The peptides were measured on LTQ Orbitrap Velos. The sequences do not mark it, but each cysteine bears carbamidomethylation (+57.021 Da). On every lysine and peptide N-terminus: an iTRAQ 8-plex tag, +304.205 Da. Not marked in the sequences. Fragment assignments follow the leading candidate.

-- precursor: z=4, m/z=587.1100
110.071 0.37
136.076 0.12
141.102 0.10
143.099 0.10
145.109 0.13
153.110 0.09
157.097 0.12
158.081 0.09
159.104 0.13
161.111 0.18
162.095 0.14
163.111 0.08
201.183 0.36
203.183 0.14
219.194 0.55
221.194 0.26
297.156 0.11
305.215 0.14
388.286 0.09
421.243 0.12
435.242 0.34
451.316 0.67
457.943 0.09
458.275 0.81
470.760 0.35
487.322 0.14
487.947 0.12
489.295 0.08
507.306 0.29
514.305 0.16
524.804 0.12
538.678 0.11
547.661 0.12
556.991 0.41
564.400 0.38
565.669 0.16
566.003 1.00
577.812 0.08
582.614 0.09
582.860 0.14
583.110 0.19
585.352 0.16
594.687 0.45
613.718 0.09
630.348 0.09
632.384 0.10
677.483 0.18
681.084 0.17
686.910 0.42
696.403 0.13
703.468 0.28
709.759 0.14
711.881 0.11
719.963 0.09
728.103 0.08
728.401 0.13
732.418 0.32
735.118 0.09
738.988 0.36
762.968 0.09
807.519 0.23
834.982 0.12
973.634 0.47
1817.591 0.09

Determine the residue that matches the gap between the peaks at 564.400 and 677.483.
Gap: 113.083 | Match: leucine or isoleucine (L/I) | Residue mass: 113.084

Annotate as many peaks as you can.
m/z 110.071: immonium H
m/z 297.156: int. PAQ
m/z 305.215: cleaved tag
m/z 435.242: b5++
m/z 451.316: y1
m/z 458.275: b7+++
m/z 470.760: b6++
m/z 487.322: y6++
m/z 489.295: b2-H2O
m/z 507.306: b2
m/z 514.305: b9+++
m/z 538.678: y9+++
m/z 556.991: b10+++
m/z 564.400: y2
m/z 582.614: precursor-H2O++++
m/z 582.860: precursor-NH3++++
m/z 583.110: precursor-NH3++++ 13C
m/z 594.687: b11+++
m/z 613.718: y11+++
m/z 632.384: b12+++
m/z 677.483: y3
m/z 686.910: b7++
m/z 703.468: y7++
m/z 732.418: b4
m/z 738.988: y8++
m/z 807.519: y9++
m/z 834.982: b10++
m/z 973.634: y6

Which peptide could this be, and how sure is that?
TTPQHAKPAQLIK [very strong, 99%]

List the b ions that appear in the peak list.
b2, b4, b5, b6, b7, b9, b10, b11 and b12.

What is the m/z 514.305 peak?
Peak m/z 514.305 -> b9+++: the first 9 residues (TTPQHAKPA), charge 3+.